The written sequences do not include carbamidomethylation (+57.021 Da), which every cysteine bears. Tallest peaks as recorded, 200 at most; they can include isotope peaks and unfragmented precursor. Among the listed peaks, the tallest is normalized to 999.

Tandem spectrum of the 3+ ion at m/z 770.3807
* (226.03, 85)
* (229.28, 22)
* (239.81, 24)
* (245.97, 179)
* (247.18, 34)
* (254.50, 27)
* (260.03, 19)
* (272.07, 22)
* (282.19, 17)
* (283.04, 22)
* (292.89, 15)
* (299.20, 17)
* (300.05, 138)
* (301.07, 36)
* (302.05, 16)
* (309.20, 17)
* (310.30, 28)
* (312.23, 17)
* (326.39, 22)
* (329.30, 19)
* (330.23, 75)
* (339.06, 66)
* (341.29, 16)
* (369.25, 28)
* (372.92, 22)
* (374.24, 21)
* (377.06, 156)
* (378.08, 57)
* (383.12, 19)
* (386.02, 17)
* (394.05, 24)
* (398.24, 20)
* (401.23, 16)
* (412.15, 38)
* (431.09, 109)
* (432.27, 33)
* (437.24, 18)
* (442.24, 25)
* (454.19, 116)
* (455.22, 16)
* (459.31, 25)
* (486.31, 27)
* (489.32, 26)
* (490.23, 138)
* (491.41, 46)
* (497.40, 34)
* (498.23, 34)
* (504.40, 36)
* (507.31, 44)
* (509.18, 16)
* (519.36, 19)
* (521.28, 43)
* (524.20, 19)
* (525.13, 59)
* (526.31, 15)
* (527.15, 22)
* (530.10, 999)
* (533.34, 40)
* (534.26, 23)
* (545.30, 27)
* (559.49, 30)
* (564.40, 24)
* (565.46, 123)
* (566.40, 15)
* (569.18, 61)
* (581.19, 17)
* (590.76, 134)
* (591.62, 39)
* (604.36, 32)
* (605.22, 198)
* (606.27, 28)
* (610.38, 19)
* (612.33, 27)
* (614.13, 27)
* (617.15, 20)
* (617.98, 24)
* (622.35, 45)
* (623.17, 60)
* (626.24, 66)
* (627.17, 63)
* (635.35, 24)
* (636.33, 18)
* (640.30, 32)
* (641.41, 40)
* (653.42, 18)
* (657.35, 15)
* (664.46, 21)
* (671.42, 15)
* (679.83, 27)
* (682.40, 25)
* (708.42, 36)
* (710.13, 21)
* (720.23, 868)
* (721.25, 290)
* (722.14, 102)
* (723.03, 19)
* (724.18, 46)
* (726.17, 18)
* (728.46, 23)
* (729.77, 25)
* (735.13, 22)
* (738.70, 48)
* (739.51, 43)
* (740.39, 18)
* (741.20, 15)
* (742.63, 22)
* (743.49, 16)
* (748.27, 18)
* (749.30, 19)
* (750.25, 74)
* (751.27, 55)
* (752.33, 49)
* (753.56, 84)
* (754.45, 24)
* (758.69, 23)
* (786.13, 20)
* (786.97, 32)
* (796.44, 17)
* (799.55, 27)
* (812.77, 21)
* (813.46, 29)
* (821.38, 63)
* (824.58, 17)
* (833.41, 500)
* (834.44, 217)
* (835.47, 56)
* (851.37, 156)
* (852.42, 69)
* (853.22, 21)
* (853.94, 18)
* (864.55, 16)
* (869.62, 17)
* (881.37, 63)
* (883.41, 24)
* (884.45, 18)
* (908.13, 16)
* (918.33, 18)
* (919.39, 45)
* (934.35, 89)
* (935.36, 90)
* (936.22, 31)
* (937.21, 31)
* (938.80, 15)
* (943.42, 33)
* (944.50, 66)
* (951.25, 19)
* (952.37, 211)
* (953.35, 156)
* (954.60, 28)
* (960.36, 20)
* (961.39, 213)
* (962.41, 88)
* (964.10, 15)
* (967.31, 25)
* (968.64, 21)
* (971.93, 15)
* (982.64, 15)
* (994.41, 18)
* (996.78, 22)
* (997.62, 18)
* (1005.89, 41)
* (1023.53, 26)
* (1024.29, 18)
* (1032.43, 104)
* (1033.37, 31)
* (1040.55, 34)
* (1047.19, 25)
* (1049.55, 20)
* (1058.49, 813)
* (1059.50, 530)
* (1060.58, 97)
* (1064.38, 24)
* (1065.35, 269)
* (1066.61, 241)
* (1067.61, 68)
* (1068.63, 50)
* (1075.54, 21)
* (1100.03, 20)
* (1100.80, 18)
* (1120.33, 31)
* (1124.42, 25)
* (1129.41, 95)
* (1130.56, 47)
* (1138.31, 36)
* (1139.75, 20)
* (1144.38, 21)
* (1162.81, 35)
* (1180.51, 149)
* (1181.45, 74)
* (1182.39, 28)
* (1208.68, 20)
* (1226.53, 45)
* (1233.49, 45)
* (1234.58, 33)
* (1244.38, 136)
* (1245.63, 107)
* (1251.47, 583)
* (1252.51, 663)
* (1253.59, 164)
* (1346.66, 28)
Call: DALMKYETIDAPQIDDLMAR 0.99
Modifications: none
Formula: C99H161N25O34S2
Precursor error: +5.3 ppm
Intensity explained: 58%
Bonds covered: 14 of 19
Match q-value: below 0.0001
Protein's organism: Escherichia coli
Fragment matches: 377.06 y3 +MAR; 490.23 y4 +L; 605.22 y5 +D; 720.23 y6 +D; 833.41 y7 +I; 961.39 y8 +Q; 1058.49 y9 +P; 530.10 y9++; 1129.41 y10 +A; 565.46 y10++; 1244.38 y11 +D; 300.05 b3 +DAL; 431.09 b4 +M; 851.37 b7 +KYE; 952.37 b8 +T; 1065.35 b9 +I; 1180.51 b10 +D; 590.76 b10++; 1251.47 b11 +A; 1032.43 b18++; 943.42 y8-H2O; 934.35 b8-H2O; 935.36 b8-NH3; 272.07 a3; 245.97 y2 or y4++; 378.08 y3 iso1; 432.27 b4 iso1; 491.41 y4 iso1; 606.27 y5 iso1; 721.25 y6 iso1; 834.44 y7 iso1; 852.42 b7 iso1; 936.22 b8-NH3 iso1; 953.35 b8 iso1; 962.41 y8 iso1; 1059.50 y9 iso1; 1130.56 y10 iso1; 1181.45 b10 iso1

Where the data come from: Taxon: Escherichia coli. Recorded for this sample: material: cells. Digestion: trypsin. Note that the data were acquired on LTQ Orbitrap Elite with CID fragmentation. Fragment m/z values are accurate only to about 0.5.